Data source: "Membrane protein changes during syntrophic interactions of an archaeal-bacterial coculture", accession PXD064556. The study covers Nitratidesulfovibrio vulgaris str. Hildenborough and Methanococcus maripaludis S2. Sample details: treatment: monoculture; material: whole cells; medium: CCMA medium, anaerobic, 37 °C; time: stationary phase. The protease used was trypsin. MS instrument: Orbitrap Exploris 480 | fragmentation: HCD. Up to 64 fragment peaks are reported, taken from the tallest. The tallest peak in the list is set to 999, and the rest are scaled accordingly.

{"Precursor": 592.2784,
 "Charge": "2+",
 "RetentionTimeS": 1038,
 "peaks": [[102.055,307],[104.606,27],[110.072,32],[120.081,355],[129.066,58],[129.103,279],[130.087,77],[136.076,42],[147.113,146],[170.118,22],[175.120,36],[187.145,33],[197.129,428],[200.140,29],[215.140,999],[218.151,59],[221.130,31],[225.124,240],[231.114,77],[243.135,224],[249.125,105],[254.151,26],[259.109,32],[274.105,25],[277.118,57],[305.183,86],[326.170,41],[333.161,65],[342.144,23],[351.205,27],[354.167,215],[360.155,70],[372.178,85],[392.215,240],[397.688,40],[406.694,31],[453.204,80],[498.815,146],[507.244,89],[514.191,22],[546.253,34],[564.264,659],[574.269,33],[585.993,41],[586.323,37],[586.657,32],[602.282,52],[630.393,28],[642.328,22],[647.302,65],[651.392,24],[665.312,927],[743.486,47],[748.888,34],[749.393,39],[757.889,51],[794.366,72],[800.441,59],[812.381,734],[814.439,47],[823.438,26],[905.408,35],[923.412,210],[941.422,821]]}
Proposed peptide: EIEFTGDSSAK [99%]
Calculated mass: 1182.5404 Da | Mass error: +1.5 ppm | Share of listed intensity explained: 82% | Bond coverage: 9 of 10 | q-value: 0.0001 | Protein: Probable minor pilin MMP0601 (MMP0601, Q6LZM3) | Residues: 195-205 | Order not fixed by the main ion series: E1-I2
Annotated peaks:
  102.055 a1
  120.081 immonium F
  129.103 y1-18
  130.087 y1-17
  147.113 y1
  200.140 y2-18
  215.140 a2
  218.151 y2
  221.130 internal FT-28
  225.124 b2-18
  231.114 internal FT-18
  243.135 b2
  249.125 internal FT
  259.109 internal EF-18
  274.105 internal TGD
  277.118 internal EF
  305.183 y3
  333.161 y7^2+
  354.167 b3-18
  372.178 b3
  392.215 y4
  397.688 y8-18^2+
  406.694 y8^2+
  507.244 y5
  546.253 y6-18
  564.264 y6
  602.282 b5-18
  647.302 y7-18
  665.312 y7
  794.366 y8-18
  812.381 y8
  923.412 y9-18
  941.422 y9